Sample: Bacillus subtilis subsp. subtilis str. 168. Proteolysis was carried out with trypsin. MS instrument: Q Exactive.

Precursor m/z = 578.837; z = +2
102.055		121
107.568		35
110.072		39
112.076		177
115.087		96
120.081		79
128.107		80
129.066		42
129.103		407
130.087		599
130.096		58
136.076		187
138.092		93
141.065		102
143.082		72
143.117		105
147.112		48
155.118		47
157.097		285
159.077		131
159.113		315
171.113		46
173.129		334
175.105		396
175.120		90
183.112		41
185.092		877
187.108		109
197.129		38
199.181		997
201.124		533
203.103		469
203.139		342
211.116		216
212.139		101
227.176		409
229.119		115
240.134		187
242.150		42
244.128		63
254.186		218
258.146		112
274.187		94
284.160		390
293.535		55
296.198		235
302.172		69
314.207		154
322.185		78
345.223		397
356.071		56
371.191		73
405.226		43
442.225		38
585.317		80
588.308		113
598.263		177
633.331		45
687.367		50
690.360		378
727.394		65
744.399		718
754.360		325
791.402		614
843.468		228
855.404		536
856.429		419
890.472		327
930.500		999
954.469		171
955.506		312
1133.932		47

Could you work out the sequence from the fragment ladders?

For the precursor at m/z 578.837 in charge state 2+, the neutral mass is 1155.659 Da.

y series | from C-terminus | start H2O + H+ (19.018):
y1 175.120: +156.102 = R
y3 345.223: +170.103 = possibly A + V, or G + L/I
y5 588.308: +243.085 = possibly D + Q, or E + N, or G + W
y6 687.367: +99.059 = V
y7 744.399: +57.032 = G
y8 843.468: +99.069 = V
y9 930.500: +87.032 = S
Remainder from the last y ion to MH+: 226.17 = maybe L/I + L/I

Reading from the N-terminal end, the b series starts at a proton (1.007):
b2 227.176: +226.169 = maybe L/I + L/I
b3 314.207: +87.031 = S

These singly charged ions give only part of the sequence: (226.169 Da)SVGV(243.085 Da)(170.103 Da)R.

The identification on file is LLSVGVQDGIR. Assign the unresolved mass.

LL accounts for the 226.169 gap (calc. 226.168).
QD accounts for the 243.085 gap (calc. 243.086).
GI accounts for the 170.103 gap (calc. 170.106).
Whole peptide: calculated 1155.661 Da, measured 1155.659.

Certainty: 99%
Fragment annotation:
175.12,y1
345.22,y3
588.31,y5
687.37,y6
744.40,y7
843.47,y8
930.50,y9
227.18,b2
314.21,b3
296.20,b3-18
199.18,a2
244.13,int SVG